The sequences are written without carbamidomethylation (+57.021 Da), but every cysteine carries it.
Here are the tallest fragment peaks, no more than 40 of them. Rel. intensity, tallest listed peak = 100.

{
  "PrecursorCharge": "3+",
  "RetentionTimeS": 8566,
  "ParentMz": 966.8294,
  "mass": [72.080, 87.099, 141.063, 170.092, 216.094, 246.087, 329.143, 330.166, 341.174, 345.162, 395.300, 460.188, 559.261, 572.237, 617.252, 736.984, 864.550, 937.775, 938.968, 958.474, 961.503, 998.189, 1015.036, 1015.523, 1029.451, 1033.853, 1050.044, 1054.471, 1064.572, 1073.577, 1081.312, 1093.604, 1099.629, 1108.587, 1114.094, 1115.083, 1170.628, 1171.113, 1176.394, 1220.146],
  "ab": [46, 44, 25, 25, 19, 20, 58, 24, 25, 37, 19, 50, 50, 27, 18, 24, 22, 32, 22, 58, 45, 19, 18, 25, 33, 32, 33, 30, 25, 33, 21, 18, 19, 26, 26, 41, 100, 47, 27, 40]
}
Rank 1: not identified

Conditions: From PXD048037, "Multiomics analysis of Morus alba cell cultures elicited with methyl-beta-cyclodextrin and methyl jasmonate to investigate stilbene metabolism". The origin of the sample is Morus alba. Sample conditions: material: suspension culture cells; extract: total protein, phenol extraction, tryptic digest; time: 72 h. Digestion of the proteins employed trypsin. How were the spectra acquired? On 6550 iFunnel Q-TOF LC/MS, using CID.